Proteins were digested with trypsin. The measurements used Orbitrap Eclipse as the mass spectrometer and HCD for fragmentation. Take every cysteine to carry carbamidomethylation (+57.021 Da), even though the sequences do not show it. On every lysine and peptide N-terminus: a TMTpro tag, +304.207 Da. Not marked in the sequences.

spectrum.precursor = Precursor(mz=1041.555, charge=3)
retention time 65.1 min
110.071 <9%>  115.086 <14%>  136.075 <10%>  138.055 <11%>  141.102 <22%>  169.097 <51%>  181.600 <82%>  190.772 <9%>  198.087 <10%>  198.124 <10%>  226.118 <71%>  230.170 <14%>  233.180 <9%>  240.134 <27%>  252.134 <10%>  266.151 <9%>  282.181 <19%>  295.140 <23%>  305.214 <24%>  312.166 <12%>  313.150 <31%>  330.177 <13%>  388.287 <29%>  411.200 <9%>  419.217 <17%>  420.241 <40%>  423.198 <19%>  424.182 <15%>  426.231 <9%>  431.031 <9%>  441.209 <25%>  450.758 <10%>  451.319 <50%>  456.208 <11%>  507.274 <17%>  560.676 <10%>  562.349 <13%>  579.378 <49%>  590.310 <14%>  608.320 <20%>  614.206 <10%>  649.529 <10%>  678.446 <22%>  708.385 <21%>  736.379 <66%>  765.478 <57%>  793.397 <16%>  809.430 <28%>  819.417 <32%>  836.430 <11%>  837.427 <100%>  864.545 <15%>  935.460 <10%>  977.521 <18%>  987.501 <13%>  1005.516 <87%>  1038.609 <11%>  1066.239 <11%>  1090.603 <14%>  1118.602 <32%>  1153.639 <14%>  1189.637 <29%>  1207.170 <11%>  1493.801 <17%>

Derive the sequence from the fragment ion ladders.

The neutral mass is 3121.643 Da for the 3+ precursor at m/z 1041.555.

Reading the y ions from the C-terminus, with water plus a proton (19.018) as the start:
y1 451.319: +432.301 = K(+304.21)
y2 579.378: +128.059 = Q
y3 678.446: +99.068 = V
y4 765.478: +87.032 = S
y5 864.545: +99.067 = V
y7 1038.609: +174.064 = perhaps S + S
y8 1153.639: +115.030 = D
y ion 1493.801: +340.162 = a gap, not read here
MH+ - last y ion: 1628.85 = a gap, not read here

b series, N-terminal residue first, counted from a proton (1.007):
b1 420.241: +419.234 = D with the terminal +304.21
b2 507.274: +87.033 = S
b3 608.320: +101.046 = T
b4 736.379: +128.059 = Q
b5 837.427: +101.048 = T
b7 1005.516: +168.089 = maybe A + P; order not shown
b8 1118.602: +113.086 = L/I
b9 1189.637: +71.035 = A

The complement of y 1493.801 lies 440.22 from b 1189.637: a gap, not read here

Putting the steps together: DSTQT<gap 168.089>LA<gap 440.22><gap 340.162>D<gap 174.064>VSVQK. This is not a full sequence. L stands for leucine or isoleucine, which have the same mass.

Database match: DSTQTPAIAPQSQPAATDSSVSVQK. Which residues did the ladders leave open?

PA weighs 168.090, for the gap of 168.089.
PQSQ weighs 440.202, for the gap of 440.22.
PAAT weighs 340.175, for the gap of 340.162.
SS weighs 174.064, for the gap of 174.064.
The peptide's calculated mass is 3121.639 Da.

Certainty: near certain
Peak identities:
y1 +K: 451.319
y2 +Q: 579.378
y3 +V: 678.446
y4 +S: 765.478
y5 +V: 864.545
y7 +SS: 1038.609
y8 +D: 1153.639
y12: 1493.801
b1 +D: 420.241
b2 +S: 507.274
b3 +T: 608.320
b4 +Q: 736.379
b5 +T: 837.427
b7 +PA: 1005.516
b8 +I: 1118.602
b9 +A: 1189.637
y2-17: 562.349
b3-18: 590.310
b5-18: 819.417
b7-18: 987.501
a4: 708.385
a5: 809.430
a7: 977.521
a8: 1090.603
int. PA-28: 141.102
int. PA: 169.097
int. PQ-28: 198.124
int. PQ: 226.118
int. PAA: 240.134
int. PAI: 282.181
int. PQS-18: 295.140
int. PQS: 313.150
int. PQSQ: 441.209
int. PAATD: 456.208
whole tag: 305.214